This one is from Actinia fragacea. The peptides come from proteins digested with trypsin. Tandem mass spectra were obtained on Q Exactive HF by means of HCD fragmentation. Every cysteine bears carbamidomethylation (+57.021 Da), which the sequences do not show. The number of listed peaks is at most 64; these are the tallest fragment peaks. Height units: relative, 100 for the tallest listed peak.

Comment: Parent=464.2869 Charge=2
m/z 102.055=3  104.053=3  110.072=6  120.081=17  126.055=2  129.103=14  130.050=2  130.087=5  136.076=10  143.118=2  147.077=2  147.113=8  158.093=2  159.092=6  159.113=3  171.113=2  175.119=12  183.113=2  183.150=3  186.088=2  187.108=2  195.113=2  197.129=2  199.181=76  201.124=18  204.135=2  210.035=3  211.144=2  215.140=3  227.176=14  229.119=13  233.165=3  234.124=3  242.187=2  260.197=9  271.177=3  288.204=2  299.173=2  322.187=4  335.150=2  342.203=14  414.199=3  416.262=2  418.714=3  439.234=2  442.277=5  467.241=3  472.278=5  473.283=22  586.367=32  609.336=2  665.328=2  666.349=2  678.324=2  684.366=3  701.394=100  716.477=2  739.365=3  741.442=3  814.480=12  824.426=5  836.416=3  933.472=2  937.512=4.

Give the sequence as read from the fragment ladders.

Since the precursor at m/z 464.2869 has charge 2+, its neutral mass is 926.559 Da.

The y-ion series, read from the C-terminus, with a start of 19.018 (water plus a proton):
y1 175.119: +156.101 = R
y2 288.204: +113.085 = L/I
y3 416.262: +128.058 = Q
y4 473.283: +57.021 = G
y5 586.367: +113.084 = L/I
y6 701.394: +115.027 = D
y7 814.480: +113.086 = L/I
The whole peptide (MH+) lies 113.09 above the last y ion, matching L/I

Starting from a proton (1.007), the b series reads from the N-terminus:
b2 227.176: +226.169 = maybe L/I + L/I
b3 342.203: +115.027 = D

LIDLGQLR is the matched peptide, and its calculated mass is 926.555 Da. The masses do not tell L from I, so that choice is not read from the ladders.

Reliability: confident
Assigned peaks: int(LG-CO) (143.118), y1-NH3+ (158.093), int(LG) (171.113), y1+ (175.119), int(GQ) (186.088), a2+ (199.181), int(ID-CO) (201.124), b2+ (227.176), int(ID) (229.119), y2-NH3+ (271.177), y2+ (288.204), int(LGQ) (299.173), b3+ (342.203), int(DLGQ) (414.199), y3+ (416.262), y4+ (473.283), y5+ (586.367), y6-NH3+ (684.366), y6+ (701.394), y7+ (814.480)